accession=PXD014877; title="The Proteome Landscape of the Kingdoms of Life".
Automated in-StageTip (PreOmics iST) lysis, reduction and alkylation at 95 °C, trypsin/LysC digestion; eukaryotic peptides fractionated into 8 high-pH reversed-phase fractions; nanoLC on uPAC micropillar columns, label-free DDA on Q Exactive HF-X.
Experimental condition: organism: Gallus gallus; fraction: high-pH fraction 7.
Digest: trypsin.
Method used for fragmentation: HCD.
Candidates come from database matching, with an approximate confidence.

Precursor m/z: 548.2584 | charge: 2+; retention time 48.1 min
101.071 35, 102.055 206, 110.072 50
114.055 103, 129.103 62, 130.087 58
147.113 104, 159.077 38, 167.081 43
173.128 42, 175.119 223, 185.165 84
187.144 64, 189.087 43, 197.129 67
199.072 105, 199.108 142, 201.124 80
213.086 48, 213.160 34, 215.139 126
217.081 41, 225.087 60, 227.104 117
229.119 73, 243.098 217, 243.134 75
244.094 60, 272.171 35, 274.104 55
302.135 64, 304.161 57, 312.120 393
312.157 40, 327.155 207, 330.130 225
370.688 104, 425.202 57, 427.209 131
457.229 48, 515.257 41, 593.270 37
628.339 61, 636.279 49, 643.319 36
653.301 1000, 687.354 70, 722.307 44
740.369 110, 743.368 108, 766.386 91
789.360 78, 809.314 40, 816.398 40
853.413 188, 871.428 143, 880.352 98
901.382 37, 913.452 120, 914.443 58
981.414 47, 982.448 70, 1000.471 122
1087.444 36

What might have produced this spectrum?
* (+42.01)-AESLPEHDR | 99%

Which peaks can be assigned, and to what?
y5 653.301, b3-H2O 312.120, b3 330.130, y1 175.119, b2 243.098, y5++ 327.155, immonium E 102.055, y7 853.413, internal PE-CO 199.108, y3 427.209, internal PE 227.104, internal ES-H2O 199.072, b1 114.055, y6 766.386, internal SL 201.124, a3 302.135, b2-H2O 225.087, b4-H2O 425.202, immonium H 110.072, y5-NH3 636.279, internal ES-CO 189.087, internal SL-CO 173.128, internal ES 217.081

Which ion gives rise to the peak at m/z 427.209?
m/z 427.209, ion y3, the last 3 residues (HDR), charge 1+.

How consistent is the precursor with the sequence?
Theoretical m/z = 548.2569, thus error = +2.7 ppm.

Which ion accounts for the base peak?
It is y5 at m/z 653.301: the last 5 residues (PEHDR), charge 1+.